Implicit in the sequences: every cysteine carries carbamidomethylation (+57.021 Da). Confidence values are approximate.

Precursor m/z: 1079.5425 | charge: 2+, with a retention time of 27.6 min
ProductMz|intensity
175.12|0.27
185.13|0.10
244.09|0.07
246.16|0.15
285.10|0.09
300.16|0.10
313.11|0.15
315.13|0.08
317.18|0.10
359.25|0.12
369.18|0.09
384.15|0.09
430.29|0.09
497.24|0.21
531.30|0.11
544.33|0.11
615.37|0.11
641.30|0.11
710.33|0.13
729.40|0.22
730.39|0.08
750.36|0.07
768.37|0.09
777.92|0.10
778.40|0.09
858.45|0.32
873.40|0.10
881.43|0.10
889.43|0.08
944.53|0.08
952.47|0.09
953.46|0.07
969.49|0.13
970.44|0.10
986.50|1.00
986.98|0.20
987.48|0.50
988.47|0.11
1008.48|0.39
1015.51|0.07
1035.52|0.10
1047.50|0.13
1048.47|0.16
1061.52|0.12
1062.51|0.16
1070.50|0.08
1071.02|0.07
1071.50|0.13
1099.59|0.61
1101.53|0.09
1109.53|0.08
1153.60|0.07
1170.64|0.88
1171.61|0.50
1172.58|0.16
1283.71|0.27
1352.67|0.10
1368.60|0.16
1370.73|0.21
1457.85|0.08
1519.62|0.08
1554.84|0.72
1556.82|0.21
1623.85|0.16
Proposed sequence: not identified
Measured neutral mass: 2157.070 Da

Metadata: Species: Homo sapiens. The sample: material: kidney biopsy, formalin-fixed paraffin-embedded; clinical group: focal segmental glomerulosclerosis (children). Proteins were cut into peptides with trypsin. Measured on Q Exactive HF (HCD).